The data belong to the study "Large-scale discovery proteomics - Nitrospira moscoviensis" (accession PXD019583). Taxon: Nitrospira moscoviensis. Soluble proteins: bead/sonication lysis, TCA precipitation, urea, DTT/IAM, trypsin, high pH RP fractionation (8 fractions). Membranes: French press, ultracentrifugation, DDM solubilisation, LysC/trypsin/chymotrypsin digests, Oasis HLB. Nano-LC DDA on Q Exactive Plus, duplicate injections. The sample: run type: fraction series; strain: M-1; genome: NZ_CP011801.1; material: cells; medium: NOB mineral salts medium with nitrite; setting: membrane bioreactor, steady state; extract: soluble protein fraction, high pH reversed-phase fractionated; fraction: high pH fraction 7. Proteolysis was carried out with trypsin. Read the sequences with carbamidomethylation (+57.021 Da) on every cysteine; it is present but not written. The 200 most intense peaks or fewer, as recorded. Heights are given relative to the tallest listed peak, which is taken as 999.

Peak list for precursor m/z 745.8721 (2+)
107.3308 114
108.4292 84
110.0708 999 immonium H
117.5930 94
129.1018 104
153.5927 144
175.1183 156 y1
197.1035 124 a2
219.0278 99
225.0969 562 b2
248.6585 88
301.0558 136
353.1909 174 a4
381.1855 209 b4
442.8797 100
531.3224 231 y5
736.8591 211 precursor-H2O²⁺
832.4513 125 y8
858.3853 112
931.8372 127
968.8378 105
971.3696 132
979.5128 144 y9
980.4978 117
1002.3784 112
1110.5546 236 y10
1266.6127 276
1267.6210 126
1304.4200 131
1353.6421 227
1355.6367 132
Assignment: HSGVMFVSDVAVSR
Est. probability: 90%
PTMs: none; Elemental formula: C64H103N19O20S; Calculated monoisotopic mass: 1489.7347 Da; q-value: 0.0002; Taxon: Nitrospira moscoviensis; Neutral mass: 1489.730 Da; Stretches of unproven order: H1-S2, G3-V4, V7-D9, V10-S13